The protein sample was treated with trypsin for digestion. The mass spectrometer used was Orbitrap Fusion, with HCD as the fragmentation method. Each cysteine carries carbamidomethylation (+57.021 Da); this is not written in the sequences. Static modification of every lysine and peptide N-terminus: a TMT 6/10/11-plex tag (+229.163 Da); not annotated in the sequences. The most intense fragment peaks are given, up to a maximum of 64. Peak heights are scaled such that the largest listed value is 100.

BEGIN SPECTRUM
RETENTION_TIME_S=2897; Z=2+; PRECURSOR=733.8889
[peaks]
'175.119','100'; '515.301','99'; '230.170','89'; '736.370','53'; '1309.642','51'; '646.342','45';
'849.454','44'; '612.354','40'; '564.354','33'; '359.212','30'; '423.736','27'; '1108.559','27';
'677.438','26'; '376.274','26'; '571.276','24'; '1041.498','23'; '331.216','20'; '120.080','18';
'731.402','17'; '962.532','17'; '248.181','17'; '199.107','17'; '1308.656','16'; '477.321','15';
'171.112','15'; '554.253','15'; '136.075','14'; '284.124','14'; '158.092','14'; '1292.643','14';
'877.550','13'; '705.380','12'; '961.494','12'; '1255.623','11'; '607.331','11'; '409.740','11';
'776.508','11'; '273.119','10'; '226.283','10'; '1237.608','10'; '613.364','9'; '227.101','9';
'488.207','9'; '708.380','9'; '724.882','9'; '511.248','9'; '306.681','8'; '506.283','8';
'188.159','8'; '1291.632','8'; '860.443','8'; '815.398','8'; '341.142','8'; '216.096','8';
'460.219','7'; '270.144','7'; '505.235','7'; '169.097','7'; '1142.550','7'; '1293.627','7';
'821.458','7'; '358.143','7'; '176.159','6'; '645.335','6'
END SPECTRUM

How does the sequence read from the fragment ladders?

For precursor m/z 733.8889 and charge 2+: neutral mass 1465.763 Da.

y series, C-terminal residue first, counted from water plus a proton (19.018):
y1 175.119: +156.101 = R
y? 505.235: +330.116 = residues left unassigned
y? 731.402: +226.167 = perhaps L/I + L/I
y? 860.443: +129.041 = E
y? 961.494: +101.051 = T
y? 1108.559: +147.065 = F
The last y ion falls 358.21 short of MH+, which corresponds to E with the terminal +229.16

b series read N-terminus first; origin at a proton (1.007):
b1 359.212: +358.205 = E with the terminal +229.16
b2 506.283: +147.071 = F
b3 607.331: +101.048 = T
b4 736.370: +129.039 = E
b5 849.454: +113.084 = L/I
b6 962.532: +113.078 = L/I
b? 1292.643: +330.111 = residues left unassigned
Whole peptide (MH+, less water) minus the last b ion: 156.12 = R

Result: EFTELL[330.111]R, incomplete where a mass is shown. L is written for L/I.

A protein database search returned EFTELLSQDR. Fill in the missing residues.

SQD accounts for the 330.111 gap (calc. 330.118).
Calculated mass 1465.762 Da; observed 1465.763 Da.

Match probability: 99%
Ions assigned: 120.08 immonium F, 158.09 y1-NH3, 175.12 y1, 230.17 intact tag, 273.12 y2-NH3, 331.22 a1, 359.21 b1, 488.21 y4-NH3, 505.24 y4, 506.28 b2, 607.33 b3, 724.88 precursor-H2O++, 731.40 y6, 736.37 b4, 821.46 a5, 849.45 b5, 860.44 y7, 961.49 y8, 962.53 b6, 1108.56 y9, 1292.64 b9